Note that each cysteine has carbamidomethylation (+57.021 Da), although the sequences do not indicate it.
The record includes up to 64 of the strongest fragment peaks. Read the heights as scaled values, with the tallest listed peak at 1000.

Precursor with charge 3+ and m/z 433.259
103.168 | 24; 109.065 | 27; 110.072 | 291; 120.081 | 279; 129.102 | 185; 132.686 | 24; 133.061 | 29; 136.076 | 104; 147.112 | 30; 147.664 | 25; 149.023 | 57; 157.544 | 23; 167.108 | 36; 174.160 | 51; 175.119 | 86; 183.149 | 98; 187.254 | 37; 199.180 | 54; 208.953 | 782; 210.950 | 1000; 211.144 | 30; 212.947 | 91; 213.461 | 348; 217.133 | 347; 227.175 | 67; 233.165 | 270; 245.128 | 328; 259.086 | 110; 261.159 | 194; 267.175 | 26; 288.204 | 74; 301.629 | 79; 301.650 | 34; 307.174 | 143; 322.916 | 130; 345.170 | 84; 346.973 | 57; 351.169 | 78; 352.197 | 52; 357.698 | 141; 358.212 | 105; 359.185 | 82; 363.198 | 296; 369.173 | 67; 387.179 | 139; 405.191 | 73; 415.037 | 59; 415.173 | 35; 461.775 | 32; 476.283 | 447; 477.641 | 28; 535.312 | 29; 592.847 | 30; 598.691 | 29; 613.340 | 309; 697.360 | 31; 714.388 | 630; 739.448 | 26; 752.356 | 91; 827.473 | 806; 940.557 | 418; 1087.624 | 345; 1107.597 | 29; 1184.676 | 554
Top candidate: LPFILTHLSTR
Confidence: 99%
Modified residues: none; Explained intensity: 60%; Bonds covered: 9 of 10; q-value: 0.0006; Observed mass: 1296.755 Da; Termini: one end was not made by the enzyme
Peak identities: y(7) 827.473; y(6) 714.388; y(10) 1184.676; y(4) 476.283; y(8) 940.557; internal PF-CO 217.133; y(9) 1087.624; internal PF 245.128; y(5) 613.340; y(3) 363.198; Imm-H 110.072; Imm-F 120.081; internal FI-CO 233.165; internal FI 261.159; y(5)²⁺ 307.174; y(6)²⁺ 357.698; b(3) 358.212; a(2) 183.149; y(1) 175.119; internal IL 227.175; internal IL-CO 199.180; internal LTH 352.197; y(8)-H2O²⁺ 461.775; y(6)-NH3 697.360; y(10)²⁺ 592.847; b(2) 211.144; y(9)-H2O²⁺ 535.312

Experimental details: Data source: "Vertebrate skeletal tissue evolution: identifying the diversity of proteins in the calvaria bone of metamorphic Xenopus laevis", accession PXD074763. The sample analysed here came from Xenopus laevis. Cleavage enzyme: trypsin. Run on Q Exactive HF-X. Where isotope peaks gave a fragment's charge, it was converted to its singly charged m/z.